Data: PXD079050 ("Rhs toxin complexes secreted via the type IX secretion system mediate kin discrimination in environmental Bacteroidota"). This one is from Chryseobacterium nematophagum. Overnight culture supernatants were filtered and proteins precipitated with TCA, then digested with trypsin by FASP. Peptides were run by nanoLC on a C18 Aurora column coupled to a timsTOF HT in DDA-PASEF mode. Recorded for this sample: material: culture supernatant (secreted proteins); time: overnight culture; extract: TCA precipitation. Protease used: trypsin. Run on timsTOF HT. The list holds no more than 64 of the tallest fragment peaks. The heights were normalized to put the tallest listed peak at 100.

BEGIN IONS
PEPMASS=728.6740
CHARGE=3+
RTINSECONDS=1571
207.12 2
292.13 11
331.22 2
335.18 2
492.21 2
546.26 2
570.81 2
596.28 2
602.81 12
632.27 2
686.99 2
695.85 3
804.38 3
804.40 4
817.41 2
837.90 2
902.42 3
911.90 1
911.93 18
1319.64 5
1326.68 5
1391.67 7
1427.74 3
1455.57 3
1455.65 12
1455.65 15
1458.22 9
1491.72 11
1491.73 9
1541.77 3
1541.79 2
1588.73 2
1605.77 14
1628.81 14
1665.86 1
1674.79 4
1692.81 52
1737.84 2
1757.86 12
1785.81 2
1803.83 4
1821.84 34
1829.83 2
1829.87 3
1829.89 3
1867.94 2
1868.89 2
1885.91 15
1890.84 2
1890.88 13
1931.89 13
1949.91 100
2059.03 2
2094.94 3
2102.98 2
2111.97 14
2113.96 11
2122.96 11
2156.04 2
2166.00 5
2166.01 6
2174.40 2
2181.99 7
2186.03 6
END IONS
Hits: {"AYGAESNTADLQEM[+15.9949]NIERR": 0.99}
Modified residues: oxidation on M14
Share of listed intensity explained: 63%
Bond coverage: 11 of 18
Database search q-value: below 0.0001
Matched peaks: y17+ at 1949.91, y14+ at 1692.81, y15+ at 1821.84, y17-CH4SO+ at 1885.91, y14-CH4SO+ at 1628.81, y13+ at 1605.77, y17-H2O+ at 1931.89, y15-CH4SO+ at 1757.86, y9++ at 602.81, b3+ at 292.13, y12+ at 1491.72, y10+ at 1319.64, y11-CH4SO+ at 1326.68, y14-H2O+ at 1674.79, y15-H2O+ at 1803.83, y11++ at 695.85, y15-H2O++ at 902.42, y13-CH4SO+ at 1541.77, y18-H2O+ at 2094.94, b5+ at 492.21, y9-CH4SO++ at 570.81, a2+ at 207.12, y2+ at 331.22, y8++ at 546.26, y14-H2O++ at 837.90, y13-NH3+ at 1588.73, y6-NH3+ at 817.41